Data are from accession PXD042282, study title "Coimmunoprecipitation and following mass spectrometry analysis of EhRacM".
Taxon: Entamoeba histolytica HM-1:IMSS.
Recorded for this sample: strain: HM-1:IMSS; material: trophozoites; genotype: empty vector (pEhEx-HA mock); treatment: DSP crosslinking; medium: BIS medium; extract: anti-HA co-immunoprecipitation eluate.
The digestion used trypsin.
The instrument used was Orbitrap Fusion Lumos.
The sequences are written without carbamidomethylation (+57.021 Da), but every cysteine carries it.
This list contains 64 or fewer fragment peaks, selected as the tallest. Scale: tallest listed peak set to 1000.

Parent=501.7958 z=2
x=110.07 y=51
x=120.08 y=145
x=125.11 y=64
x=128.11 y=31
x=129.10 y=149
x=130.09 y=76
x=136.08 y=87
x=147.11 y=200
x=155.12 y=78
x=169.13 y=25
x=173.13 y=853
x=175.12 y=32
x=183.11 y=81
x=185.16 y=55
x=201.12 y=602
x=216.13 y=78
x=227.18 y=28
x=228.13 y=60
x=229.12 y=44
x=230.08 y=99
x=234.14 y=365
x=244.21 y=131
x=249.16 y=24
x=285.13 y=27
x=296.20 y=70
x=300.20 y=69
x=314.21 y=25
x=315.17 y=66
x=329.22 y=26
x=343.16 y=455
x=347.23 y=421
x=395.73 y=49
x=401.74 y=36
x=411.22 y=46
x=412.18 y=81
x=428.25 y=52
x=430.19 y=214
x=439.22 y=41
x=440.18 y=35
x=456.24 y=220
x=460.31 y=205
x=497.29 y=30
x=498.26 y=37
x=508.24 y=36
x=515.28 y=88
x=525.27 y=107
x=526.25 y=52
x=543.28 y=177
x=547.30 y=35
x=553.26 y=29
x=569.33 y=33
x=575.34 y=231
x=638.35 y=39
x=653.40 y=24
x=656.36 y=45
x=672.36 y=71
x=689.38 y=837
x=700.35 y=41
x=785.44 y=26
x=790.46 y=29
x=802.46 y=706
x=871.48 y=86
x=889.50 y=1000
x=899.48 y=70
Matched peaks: 147.11 y1 +K, 234.14 y2 +S, 347.23 y3 +L, 460.31 y4 +I, 575.34 y5 +D, 689.38 y6 +N, 802.46 y7 +I, 401.74 y7²⁺, 889.50 y8 +S, 201.12 b2 +LS, 314.21 b3 +I, 428.25 b4 +N, 543.28 b5 +D, 656.36 b6 +I, 129.10 y1-H2O, 130.09 y1-NH3, 216.13 y2-H2O, 329.22 y3-H2O, 672.36 y6-NH3, 785.44 y7-NH3, 871.48 y8-H2O, 183.11 b2-H2O, 296.20 b3-H2O, 411.22 b4-NH3, 525.27 b5-H2O, 526.25 b5-NH3, 638.35 b6-H2O, 173.13 a2, 515.28 a5, 227.18 internal-IL, 228.13 internal-IN, 229.12 internal-DI, 230.08 internal-ND, 315.17 internal-SIN, 343.16 internal-IND, 430.19 internal-SIND, 456.24 internal-INDI
Proposed peptide: LSINDILSK, firm
Modifications: none
Theoretical neutral mass: 1001.5757 Da
Precursor error: +1.3 ppm
Cleavages seen: 8 of 8
Source protein: Uncharacterized protein (EHI_035430, C4LXX4)
Taxon: Entamoeba histolytica
Stretches of unproven order: none